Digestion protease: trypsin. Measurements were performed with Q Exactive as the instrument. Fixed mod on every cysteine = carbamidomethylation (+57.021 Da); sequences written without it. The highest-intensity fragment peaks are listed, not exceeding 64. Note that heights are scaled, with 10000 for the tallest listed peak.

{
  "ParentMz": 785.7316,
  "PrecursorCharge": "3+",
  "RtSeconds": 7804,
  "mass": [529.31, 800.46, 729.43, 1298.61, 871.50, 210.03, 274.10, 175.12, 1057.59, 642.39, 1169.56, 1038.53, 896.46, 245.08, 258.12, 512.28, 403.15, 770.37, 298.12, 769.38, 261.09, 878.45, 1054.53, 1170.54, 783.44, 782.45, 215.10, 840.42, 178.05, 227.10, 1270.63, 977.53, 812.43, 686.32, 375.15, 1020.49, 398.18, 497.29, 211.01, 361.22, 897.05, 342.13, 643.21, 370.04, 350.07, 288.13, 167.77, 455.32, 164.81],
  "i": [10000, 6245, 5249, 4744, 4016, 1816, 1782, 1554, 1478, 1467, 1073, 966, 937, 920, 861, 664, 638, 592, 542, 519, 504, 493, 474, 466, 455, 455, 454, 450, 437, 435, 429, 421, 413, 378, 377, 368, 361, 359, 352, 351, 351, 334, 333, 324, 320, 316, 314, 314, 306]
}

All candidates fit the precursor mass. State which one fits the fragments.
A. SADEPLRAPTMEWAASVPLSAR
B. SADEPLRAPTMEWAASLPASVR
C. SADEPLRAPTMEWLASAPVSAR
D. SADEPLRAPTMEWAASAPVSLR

The peptide is SADEPLRAPTMEWAASLPASVR (B).

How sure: very strong, 99%
Ions assigned: 175.12 = y1, 361.22 = y3, 529.31 = y5, 642.39 = y6, 729.43 = y7, 800.46 = y8, 871.50 = y9, 1057.59 = y10, 274.10 = b3, 403.15 = b4, 769.38 = b7, 840.42 = b8, 1038.53 = b10, 1169.56 = b11, 1298.61 = b12, 512.28 = y5-17, 782.45 = y8-18, 783.44 = y8-17, 375.15 = a4, 812.43 = a8, 227.10 = int EP, 245.08 = int DE, 258.12 = int WA, 261.09 = int ME, 342.13 = int DEP